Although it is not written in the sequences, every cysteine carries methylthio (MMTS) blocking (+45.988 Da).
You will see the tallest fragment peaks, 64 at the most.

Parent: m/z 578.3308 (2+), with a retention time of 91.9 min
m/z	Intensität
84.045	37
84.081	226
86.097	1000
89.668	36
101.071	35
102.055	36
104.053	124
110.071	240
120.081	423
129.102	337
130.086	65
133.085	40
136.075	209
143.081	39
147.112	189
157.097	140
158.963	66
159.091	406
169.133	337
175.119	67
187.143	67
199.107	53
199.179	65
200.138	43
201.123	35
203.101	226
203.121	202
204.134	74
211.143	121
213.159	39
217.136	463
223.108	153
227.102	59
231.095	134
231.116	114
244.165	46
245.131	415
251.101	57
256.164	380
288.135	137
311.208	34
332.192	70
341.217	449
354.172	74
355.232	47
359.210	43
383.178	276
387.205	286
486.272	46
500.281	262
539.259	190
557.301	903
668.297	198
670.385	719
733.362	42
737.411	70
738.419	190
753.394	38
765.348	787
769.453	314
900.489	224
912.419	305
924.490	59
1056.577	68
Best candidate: VGVMVLGPAGAGK
Estimated probability: 99%
Alternatives: none found
PTMs: none; Molecular formula: C51H90N14O14S; Calculated mass: 1154.6482 Da; Precursor error: -1.0 ppm; Cleavages seen: 10 of 12; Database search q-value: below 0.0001; Observed mass: 1154.647 Da
Peak assignments:
84.081: imm(K-NH3)
86.097: imm(L/I)
104.053: imm(M)
129.102: a2+
130.086: y1-NH3+
147.112: y1+
157.097: b2+
203.121: VM-CO internal
204.134: y2+
213.159: VL internal
231.116: VM internal
256.164: b3+
288.135: GVM internal
332.192: y4+
359.210: a4+
387.205: b4+
486.272: b5+
500.281: y6+
557.301: y7+
670.385: y8+
769.453: y9+
900.489: y10+
1056.577: y12+

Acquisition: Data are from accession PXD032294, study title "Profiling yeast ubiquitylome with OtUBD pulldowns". Organism of origin: Saccharomyces cerevisiae. Conditions of this sample: material: whole cell lysate, affinity pulldown eluate; medium: YPD; time: mid-exponential phase. Digested with trypsin. Instrument of acquisition: Q Exactive.